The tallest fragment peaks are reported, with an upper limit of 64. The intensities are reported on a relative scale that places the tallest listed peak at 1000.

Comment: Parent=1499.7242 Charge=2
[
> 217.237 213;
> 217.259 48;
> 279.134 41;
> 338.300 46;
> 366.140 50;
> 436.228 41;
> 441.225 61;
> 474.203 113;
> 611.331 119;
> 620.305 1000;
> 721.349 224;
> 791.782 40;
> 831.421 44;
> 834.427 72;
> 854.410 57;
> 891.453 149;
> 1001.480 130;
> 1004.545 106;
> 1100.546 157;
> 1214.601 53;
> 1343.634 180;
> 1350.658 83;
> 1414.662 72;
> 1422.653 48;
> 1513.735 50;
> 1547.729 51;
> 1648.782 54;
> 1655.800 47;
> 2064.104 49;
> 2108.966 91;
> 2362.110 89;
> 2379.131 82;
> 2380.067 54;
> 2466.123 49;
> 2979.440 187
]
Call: GVFHGIENFVNEAAYMSQLGLTPGFGDK
Estimated confidence: confident
Other candidates: none close
Modified residues: none | Formula: C136H200N34O41S | Mass error: +0.3 ppm | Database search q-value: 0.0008 | From protein: Glutamate dehydrogenase 1, mitochondrial (glud1a, Q6NZ29) | Position in protein: 261-288 | Taxon: Danio rerio | Observed mass: 2997.434 Da | Order taken from the database: G1-H4, G5-I6, E7-N8, M16-Q18, P23-K28
Ion assignments: b4 (441.225); b6 (611.331); y6 (620.305); y7 (721.349); y8 (834.427); b8 (854.410); y9 (891.453); b9 (1001.480); y10 (1004.545); b10 (1100.546); b11 (1214.601); b12 (1343.634); y13 (1350.658); b13 (1414.662); y14 (1513.735); b15 (1648.782); y16 (1655.800); b22-NH3 (2362.110); b22 (2379.131)

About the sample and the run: organism=Danio rerio. The sample: material: regenerating mandible tissue. For digestion, trypsin was used. Run on Q Exactive HF. Fragments with a clear isotope pattern were recalculated as singly charged ions.